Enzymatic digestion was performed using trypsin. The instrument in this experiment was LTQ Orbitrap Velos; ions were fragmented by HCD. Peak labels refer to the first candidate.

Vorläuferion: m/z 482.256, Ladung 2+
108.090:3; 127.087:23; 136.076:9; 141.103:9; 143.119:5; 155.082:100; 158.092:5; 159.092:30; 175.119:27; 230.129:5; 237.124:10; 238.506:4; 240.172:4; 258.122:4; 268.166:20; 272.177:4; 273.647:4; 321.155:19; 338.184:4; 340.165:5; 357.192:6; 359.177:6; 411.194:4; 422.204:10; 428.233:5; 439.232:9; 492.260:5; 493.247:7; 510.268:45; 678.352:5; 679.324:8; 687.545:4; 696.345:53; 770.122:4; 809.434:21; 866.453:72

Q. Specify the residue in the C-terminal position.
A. Residue: arginine (R).

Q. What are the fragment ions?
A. y1 +R at 175.12 | y2 +Y at 338.18 | y3 +T at 439.23 | y4 +A at 510.27 | y5 +W at 696.35 | y6 +L at 809.43 | y7 +G at 866.45 | b2 +PG at 155.08 | b3 +L at 268.17 | y1-NH3 at 158.09 | y2-NH3 at 321.16 | y3-NH3 at 422.20 | y4-H2O at 492.26 | y5-NH3 at 679.32 | y5-NH3²⁺ at 340.17 | a2 at 127.09 | a3 at 240.17 | int. WA-CO at 230.13 | int. WA at 258.12 | int. GLW at 357.19 | int. GLWA at 428.23 | Imm-Y at 136.08 | Imm-W at 159.09

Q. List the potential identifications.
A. PGLWATYR (0.99)

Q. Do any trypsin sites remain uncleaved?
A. None.

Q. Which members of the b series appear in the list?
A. b2 and b3.

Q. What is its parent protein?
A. NUDIX domain-containing protein (JK351_12485, A0A8T5C3S2), residues 120 to 127; number of other genes with the same peptide: 3.